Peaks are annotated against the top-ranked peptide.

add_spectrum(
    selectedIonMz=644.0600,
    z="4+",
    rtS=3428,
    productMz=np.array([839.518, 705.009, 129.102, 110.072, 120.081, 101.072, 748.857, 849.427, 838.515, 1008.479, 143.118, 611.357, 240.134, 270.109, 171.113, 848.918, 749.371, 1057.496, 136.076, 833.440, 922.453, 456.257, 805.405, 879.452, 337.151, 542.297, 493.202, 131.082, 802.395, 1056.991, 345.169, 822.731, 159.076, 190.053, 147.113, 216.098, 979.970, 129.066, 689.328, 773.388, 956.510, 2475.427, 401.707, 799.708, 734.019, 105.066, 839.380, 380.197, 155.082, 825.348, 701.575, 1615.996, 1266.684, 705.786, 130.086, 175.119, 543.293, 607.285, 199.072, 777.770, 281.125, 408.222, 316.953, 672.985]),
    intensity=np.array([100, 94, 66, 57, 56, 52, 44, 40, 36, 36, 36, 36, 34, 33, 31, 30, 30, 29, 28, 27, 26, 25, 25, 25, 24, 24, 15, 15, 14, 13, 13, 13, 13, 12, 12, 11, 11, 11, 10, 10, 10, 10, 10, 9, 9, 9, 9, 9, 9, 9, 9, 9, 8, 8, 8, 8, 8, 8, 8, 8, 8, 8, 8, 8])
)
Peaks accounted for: 101.072 [imm(Q)], 110.072 [imm(H)], 120.081 [imm(F)], 129.102 [y1-18], 130.086 [y1-17], 131.082 [a2], 147.113 [y1], 159.076 [b2], 270.109 [b3-17], 705.009 [y18^3], 734.019 [y19^3], 748.857 [y12^2], 773.388 [y6], 805.405 [y13^2], 848.918 [y14^2], 849.427 [y14^2+i], 922.453 [y15^2], 979.970 [y16^2], 1008.479 [y17^2], 1056.991 [y18^2], 1057.496 [y18^2+i]
Top candidate: ASQSSPGDFSISVRHEDDVQHFK
Estimated probability: 90%
PTMs: none
Error: +6.5 ppm
Intensity explained: 48%
Species: Homo sapiens
Neutral mass: 2572.211 Da
Order not fixed by the main ion series: A1-S2, Q3-S4, S12-D17, D18-F22

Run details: Species sampled: Homo sapiens. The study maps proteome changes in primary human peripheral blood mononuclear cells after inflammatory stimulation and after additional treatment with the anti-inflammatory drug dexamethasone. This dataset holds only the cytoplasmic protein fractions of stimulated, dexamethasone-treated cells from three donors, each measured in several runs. Experimental condition: material: peripheral blood mononuclear cells; treatment: inflammatory stimulation plus dexamethasone; extract: cytoplasmic proteins. The protease here was trypsin. Tandem mass spectra were obtained by HCD.